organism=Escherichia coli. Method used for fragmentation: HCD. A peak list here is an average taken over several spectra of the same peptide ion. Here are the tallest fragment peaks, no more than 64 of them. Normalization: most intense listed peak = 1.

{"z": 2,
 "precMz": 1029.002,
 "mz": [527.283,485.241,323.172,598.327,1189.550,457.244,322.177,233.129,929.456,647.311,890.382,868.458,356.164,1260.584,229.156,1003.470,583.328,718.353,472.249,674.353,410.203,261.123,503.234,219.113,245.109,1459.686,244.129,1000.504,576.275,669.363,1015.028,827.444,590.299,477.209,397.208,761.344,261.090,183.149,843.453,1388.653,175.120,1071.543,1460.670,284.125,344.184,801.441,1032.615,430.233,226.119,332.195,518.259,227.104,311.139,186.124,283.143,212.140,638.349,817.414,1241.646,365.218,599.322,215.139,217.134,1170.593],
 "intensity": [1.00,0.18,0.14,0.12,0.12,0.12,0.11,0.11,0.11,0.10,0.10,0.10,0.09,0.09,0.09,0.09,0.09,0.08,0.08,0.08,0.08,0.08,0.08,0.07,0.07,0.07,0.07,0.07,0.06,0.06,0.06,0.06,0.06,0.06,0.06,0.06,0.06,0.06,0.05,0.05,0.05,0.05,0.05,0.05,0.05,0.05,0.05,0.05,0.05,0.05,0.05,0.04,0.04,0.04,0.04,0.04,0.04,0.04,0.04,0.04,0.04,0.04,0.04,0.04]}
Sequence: Q[-17.0265]LPYLAQAWIENENQEK
Match probability: 99%
Modified residues: cyclisation to pyroglutamate on Q1
Elemental formula: C93H137N23O30
Matched intensity: 26%
Peak identities:
322.18 b3
457.24 a4
485.24 b4
518.26 y4
598.33 b5
599.32 b5+i
669.36 b6
761.34 y6
868.46 b8
890.38 y7
1003.47 y8
1189.55 y9
1260.58 y10
1388.65 y11
1459.69 y12
1460.67 y12+i